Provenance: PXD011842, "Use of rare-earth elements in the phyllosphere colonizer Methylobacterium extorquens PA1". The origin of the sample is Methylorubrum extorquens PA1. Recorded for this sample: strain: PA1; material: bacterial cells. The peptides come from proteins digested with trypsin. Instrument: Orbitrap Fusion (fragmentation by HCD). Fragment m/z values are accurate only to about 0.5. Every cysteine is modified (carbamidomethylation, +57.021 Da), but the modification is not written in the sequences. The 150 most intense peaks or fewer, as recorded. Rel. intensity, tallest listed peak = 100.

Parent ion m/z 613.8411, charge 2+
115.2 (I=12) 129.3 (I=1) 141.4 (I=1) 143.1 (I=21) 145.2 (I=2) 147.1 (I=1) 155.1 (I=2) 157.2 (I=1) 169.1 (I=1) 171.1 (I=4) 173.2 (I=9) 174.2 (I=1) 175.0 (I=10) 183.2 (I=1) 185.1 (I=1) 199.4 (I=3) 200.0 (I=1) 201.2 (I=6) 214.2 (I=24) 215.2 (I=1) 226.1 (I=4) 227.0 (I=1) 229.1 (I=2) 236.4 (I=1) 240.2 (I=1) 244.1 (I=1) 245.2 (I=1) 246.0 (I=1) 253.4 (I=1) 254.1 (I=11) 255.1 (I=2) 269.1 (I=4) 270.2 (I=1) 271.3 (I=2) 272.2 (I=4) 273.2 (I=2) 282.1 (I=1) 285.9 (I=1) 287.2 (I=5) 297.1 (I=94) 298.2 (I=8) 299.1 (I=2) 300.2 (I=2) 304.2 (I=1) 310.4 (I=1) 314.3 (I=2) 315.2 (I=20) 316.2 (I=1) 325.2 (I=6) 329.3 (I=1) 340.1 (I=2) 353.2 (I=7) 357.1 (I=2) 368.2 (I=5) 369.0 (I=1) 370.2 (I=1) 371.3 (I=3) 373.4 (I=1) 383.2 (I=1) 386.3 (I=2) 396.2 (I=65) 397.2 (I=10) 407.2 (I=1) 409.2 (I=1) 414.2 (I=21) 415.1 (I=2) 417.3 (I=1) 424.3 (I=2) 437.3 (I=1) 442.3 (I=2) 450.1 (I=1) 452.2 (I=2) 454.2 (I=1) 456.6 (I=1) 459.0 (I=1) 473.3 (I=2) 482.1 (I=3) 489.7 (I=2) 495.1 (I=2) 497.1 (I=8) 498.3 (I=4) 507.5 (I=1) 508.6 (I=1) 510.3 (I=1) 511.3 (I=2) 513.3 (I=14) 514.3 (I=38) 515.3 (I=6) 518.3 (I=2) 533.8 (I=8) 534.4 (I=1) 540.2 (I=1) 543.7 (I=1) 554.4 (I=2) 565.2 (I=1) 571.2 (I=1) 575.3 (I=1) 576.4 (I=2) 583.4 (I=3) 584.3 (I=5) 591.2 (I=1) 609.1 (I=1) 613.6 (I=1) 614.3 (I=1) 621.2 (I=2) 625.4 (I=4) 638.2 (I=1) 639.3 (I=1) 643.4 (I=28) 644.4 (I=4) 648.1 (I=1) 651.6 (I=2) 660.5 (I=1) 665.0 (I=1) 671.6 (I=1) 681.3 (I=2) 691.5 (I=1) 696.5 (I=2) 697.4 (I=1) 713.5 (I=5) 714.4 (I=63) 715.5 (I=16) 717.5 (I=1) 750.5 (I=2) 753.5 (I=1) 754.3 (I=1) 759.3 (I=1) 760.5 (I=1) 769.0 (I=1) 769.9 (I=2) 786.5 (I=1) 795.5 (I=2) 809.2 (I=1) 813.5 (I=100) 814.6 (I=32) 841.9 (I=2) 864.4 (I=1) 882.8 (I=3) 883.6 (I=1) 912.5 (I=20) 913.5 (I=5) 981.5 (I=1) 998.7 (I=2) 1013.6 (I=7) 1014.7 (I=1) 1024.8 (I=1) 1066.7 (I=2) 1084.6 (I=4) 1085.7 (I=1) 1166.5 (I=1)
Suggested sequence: [+43.0058]-VATVVAEPLER
Match confidence: strong
PTMs: carbamylation on the N-terminus
Formula: C53H91N15O18
Bonds covered: 8 of 10
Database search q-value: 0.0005
Precursor neutral mass: 1225.668 Da
Order not shown by the fragments: P8-E10
Annotation: 813.5: y7+; 297.1: b3-H2O+; 396.2: b4-H2O+; 714.4: y6+; 514.3: y4+; 814.6: y7+ isotope; 643.4: y5+; 214.2: b2+; 414.2: b4+; 143.1: b1+; 315.2: b3+; 912.5: y8+; 715.5: y6+ isotope; 513.3: b5+; 115.2: a1+; 175.0: y1+; 397.2: b4-H2O+ isotope; 533.8: y10-H2O++; 1013.6: y9+; 515.3: y4+ isotope; 713.5: b7+; 913.5: y8+ isotope; 584.3: b6+; 1084.6: y10+; 644.4: y5+ isotope; 625.4: y5-H2O+; 415.1: b4+ isotope; 1014.7: y9+ isotope; 1085.7: y10+ isotope